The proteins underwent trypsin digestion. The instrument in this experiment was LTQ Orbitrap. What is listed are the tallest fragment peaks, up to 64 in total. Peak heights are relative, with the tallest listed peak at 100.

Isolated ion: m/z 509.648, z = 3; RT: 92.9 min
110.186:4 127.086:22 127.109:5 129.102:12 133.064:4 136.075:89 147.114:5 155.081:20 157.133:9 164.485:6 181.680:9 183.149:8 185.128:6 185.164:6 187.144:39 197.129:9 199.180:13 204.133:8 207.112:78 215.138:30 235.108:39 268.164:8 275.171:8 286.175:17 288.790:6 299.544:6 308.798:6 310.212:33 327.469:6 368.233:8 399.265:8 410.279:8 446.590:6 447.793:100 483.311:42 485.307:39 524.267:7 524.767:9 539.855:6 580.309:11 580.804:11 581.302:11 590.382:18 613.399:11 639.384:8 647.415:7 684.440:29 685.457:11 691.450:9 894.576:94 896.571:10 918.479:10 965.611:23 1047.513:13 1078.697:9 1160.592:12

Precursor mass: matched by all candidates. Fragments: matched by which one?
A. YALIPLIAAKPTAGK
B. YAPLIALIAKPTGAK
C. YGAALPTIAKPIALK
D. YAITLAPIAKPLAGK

Candidate D.

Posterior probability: 99%
Assigned peaks: y1 at 147.114 | y2 at 204.133 | y3 at 275.171 | y5 at 485.307 | y6 at 613.399 | y7 at 684.440 | y8 2+ at 399.265 | y9 at 894.576 | y9 2+ at 447.793 | y10 at 965.611 | y10 2+ at 483.311 | y11 at 1078.697 | y11 2+ at 539.855 | y12 2+ at 590.382 | b2 at 235.108 | y1-H2O at 129.102 | a2 at 207.112 | int(AI-CO) at 157.133 | int(AI) at 185.128 | int(IT-CO) at 187.144 | int(IT-H2O) at 197.129 | int(IT) at 215.138 | int(AIT-H2O) at 268.164 | int(AIT) at 286.175 | int(PIAK) at 410.279 | Imm-Y at 136.075